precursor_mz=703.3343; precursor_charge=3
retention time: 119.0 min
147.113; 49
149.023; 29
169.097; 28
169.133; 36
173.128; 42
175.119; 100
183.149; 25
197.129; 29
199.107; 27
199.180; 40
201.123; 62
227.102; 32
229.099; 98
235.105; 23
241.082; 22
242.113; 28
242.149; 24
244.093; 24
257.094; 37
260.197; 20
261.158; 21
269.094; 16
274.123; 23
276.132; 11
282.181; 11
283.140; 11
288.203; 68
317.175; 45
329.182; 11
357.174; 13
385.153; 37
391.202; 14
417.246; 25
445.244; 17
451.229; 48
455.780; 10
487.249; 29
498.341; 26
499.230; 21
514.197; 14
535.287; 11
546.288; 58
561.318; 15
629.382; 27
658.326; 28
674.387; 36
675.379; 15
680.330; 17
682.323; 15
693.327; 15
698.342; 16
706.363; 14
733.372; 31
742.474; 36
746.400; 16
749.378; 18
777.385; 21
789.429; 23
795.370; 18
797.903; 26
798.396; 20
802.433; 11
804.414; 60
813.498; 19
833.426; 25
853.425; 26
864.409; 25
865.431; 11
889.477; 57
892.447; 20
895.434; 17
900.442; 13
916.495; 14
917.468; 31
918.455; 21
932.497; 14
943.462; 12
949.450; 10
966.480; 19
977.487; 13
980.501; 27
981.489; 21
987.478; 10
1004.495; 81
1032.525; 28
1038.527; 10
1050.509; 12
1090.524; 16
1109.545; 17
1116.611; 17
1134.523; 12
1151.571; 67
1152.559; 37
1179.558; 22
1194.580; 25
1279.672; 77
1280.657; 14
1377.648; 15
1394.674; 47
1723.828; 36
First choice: C(pyrocam)LQESIDKFDSQKEELR
Confidence: likely
Close rivals: none in contention
Observed mass: 2106.981 Da
Fragment assignments: 175.119 is y1, 229.099 is a2, 257.094 is b2, 288.203 is y2, 329.182 is y5-17^2+, 385.153 is b3, 417.246 is y3, 445.244 is y7^2+, 514.197 is b4, 546.288 is y4, 674.387 is y5, 797.903 is y13^2+, 802.433 is y6, 853.425 is y14-18^2+, 889.477 is y7, 917.468 is y15-18^2+, 987.478 is y8-17, 1004.495 is y8, 1134.523 is y9-17, 1151.571 is y9, 1279.672 is y10, 1377.648 is y11-17, 1394.674 is y11, 1723.828 is y14

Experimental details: Species sampled: Schistosoma mansoni. Recorded for this sample: material: male posterior third (back end); time: adult, 45 days after mouse infection; sex: male. The peptides come from proteins digested with trypsin.